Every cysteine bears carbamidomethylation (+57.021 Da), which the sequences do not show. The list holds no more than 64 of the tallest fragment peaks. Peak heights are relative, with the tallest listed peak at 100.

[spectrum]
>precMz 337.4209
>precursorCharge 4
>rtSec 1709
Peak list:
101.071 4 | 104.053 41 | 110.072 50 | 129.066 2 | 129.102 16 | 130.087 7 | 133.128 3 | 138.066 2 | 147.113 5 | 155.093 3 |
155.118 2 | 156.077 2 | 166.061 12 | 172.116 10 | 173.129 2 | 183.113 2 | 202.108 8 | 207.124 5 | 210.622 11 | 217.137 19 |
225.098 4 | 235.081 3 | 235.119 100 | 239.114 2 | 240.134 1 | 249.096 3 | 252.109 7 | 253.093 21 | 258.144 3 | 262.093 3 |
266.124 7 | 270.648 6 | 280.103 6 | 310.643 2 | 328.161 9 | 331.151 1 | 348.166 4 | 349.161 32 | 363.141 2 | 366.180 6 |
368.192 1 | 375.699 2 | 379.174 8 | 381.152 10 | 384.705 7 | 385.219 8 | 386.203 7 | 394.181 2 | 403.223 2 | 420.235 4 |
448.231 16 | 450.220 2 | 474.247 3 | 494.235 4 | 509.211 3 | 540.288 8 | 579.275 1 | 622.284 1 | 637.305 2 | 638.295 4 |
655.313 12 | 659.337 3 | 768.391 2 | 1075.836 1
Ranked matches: {"PHNVMIDHQQK": 0.99}
Calculated mass: 1345.6561 Da | Backbone bonds with an ion: 8 of 10 | From protein: Casein kinase II subunit alpha' (CSNK2A2, P19784) | Organism: Homo sapiens | Precursor neutral mass: 1345.654 Da | Residues whose order the peaks leave open: P1-H2
Marked peaks: 147.113 is y_1, 403.223 is y_3, 540.288 is y_4, 270.648 is y_4++, 655.313 is y_5, 328.161 is y_5++, 768.391 is y_6, 384.705 is y_6++, 450.220 is y_7++, 235.119 is b_2, 349.161 is b_3, 448.231 is b_4, 579.275 is b_5, 129.102 is y_1-H2O, 130.087 is y_1-NH3, 258.144 is y_2-NH3, 385.219 is y_3-H2O, 386.203 is y_3-NH3, 637.305 is y_5-H2O, 638.295 is y_5-NH3, 375.699 is y_6-H2O++, 331.151 is b_3-H2O, 207.124 is a_2, 420.235 is a_4, 225.098 is int(DH-CO), 252.109 is int(HN), 253.093 is int(DH), 266.124 is int(HQ), 366.180 is int(IDH), 381.152 is int(DHQ), 394.181 is int(HQQ), 494.235 is int(IDHQ), 509.211 is int(DHQQ), 101.071 is imm(Q), 104.053 is imm(M), 110.072 is imm(H)

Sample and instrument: The sample analysed here came from Homo sapiens. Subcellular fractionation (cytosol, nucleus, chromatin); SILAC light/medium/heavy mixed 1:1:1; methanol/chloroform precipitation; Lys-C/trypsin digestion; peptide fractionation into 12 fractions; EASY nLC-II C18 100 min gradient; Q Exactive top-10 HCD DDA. Sample conditions: material: cultured cells; method: SILAC triplex (light, medium, heavy), Q Exactive HCD DDA; mixed cell types: embryonic stem cells, embryonic stem cell-derived MSC, bone marrow-derived MSC; extract: nuclear protein fraction; fraction: 9. Protein cleavage by trypsin. Tandem mass spectra were obtained by HCD.